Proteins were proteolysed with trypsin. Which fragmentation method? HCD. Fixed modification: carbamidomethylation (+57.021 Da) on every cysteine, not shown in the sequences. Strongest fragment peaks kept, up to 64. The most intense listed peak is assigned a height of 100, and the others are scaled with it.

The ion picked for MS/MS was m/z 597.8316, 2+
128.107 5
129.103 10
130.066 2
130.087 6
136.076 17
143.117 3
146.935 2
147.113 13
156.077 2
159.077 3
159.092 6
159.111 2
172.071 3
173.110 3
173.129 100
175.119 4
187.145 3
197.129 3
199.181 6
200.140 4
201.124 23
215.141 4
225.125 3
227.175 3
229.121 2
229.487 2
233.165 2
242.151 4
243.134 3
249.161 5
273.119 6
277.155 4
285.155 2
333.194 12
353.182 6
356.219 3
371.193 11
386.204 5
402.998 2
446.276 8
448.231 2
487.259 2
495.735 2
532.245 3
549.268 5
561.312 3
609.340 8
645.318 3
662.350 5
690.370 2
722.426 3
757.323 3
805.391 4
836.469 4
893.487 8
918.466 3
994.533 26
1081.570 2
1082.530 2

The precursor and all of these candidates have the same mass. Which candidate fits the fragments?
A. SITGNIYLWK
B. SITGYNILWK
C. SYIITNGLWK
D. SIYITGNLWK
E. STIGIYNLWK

Answer A: SITGNIYLWK. Matched b and y ions by option: 9 for A, 7 for B, 3 for C, 5 for D and 5 for E.

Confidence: 0.99
Assignments:
y1-H2O 129.103
y1-NH3 130.087
Imm-Y 136.076
y1 147.113
internal-TG 159.077
Imm-W 159.092
internal-GN 172.071
a2 173.129
internal-IT-CO 187.145
internal-IT-H2O 197.129
b2 201.124
internal-IT 215.141
internal-IY-CO 249.161
internal-TGN 273.119
internal-IY 277.155
internal-GNI 285.155
y2 333.194
internal-ITGN 386.204
y3 446.276
y4 609.340
y5 722.426
y6 836.469
y7 893.487
y8 994.533